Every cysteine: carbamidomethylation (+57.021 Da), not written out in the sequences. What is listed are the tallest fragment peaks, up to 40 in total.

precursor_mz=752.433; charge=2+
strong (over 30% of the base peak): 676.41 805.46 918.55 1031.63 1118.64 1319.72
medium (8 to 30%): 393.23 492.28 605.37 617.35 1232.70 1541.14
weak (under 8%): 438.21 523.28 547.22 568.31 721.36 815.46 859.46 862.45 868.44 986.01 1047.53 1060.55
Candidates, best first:
1) LASNSLLEALVFAR: near certain
Matched intensity: 81%
Backbone bonds with an ion: 10 of 13
Order not fixed by the main ion series: L1-A2, F12-R14
Assigned peaks:
918.55  y8
805.46  y7
1031.63  y9
1319.72  y12
676.41  y6
1118.64  y10
1232.70  y11
393.23  y3
605.37  y5
492.28  y4
568.31  b6-18

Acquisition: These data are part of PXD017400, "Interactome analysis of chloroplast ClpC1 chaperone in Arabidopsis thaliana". In terms of species, the sample is from Arabidopsis thaliana. The sample: material: rosette leaf, StrepTactin affinity eluate. Digestion was done with trypsin. Instrument for these spectra: Q Exactive.